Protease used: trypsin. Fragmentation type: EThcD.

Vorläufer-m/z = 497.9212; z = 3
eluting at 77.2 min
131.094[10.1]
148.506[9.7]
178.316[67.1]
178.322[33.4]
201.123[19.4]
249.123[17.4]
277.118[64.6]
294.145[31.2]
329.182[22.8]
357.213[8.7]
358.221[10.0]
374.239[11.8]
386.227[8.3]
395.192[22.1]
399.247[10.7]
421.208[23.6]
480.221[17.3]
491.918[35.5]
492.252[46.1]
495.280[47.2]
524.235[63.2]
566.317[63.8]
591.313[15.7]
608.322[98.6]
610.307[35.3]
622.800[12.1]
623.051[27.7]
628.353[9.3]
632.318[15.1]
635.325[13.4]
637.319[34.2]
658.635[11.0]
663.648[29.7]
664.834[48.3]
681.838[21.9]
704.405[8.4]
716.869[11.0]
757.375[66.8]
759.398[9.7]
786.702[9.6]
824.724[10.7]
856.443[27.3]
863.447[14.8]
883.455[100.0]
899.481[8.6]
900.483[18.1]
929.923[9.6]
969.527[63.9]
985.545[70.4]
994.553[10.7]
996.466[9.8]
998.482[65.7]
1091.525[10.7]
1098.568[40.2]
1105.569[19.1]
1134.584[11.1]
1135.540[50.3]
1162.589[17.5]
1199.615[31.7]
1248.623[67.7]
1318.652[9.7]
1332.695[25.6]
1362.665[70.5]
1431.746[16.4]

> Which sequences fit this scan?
{"FETEIVFDHINK": 0.99}

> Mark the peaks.
131.094 -> z1, 249.123 -> a2, 277.118 -> b2, 294.145 -> c2, 357.213 -> y3-NH3, 358.221 -> z3, 374.239 -> y3, 395.192 -> c3, 480.221 -> internal-DHIN, 491.918 -> parent-H2O+++, 492.252 -> parent-H2O+++ isotope, 495.280 -> z4, 524.235 -> c4, 608.322 -> y10++, 610.307 -> z5, 637.319 -> c5, 664.834 -> z11++, 681.838 -> c11++, 757.375 -> z6, 856.443 -> z7, 883.455 -> c7, 969.527 -> z8, 985.545 -> y8, 998.482 -> c8, 1098.568 -> z9, 1135.540 -> c9, 1199.615 -> z10, 1248.623 -> c10, 1362.665 -> c11